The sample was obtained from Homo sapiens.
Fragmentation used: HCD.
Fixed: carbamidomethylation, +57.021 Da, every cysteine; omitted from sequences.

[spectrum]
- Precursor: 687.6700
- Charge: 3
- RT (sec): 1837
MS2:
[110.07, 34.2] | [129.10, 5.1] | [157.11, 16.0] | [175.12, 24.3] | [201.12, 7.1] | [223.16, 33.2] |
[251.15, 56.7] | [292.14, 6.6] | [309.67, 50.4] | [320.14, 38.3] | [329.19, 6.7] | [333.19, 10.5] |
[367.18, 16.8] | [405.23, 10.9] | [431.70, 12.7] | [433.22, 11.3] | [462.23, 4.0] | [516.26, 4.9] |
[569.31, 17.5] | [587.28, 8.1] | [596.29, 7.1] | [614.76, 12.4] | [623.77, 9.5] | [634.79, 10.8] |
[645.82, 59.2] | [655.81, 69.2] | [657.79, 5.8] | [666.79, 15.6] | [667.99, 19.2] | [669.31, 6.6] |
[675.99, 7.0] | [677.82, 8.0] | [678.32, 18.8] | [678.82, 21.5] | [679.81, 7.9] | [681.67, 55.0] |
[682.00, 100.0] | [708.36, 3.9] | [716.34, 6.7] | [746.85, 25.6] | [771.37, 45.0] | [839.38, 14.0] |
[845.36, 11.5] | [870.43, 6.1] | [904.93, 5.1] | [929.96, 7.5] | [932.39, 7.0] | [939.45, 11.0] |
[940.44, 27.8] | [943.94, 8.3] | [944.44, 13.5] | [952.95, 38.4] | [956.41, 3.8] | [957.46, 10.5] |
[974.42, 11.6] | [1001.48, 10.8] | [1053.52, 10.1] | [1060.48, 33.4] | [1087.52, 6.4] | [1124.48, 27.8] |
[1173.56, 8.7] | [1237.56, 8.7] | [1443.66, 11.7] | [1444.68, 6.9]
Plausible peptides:
1. RPSLDSDVSLEEDRESAR (0.99)
Modifications: none | Bond coverage: 11 of 17 | From protein: Voltage-dependent L-type calcium channel subunit beta-3 (CACNB3, P54284) | Residues: 24-41 | Species: Homo sapiens | Measured neutral mass: 2059.988 Da | Stretches of unproven order: P2-D5, S6-D7, L10-E11, S16-A17
Peak identities:
175.12	y1
333.19	y3
462.23	y4
309.67	y5++
367.18	y6++
431.70	y7++
645.82	y11++
746.85	y13++
952.95	y17++
569.31	b5
771.37	b7
870.43	b8
957.46	b9
1443.66	b13
943.94	b17++
157.11	y1-H2O
716.34	y6-NH3
974.42	y8-NH3
1173.56	y10-H2O
587.28	y10-H2O++
944.44	y17-NH3++
939.45	b9-H2O
940.44	b9-NH3
1053.52	b10-NH3
655.81	b12-H2O++
681.67	precursor-H2O+++
682.00	precursor-NH3+++
201.12	int. SL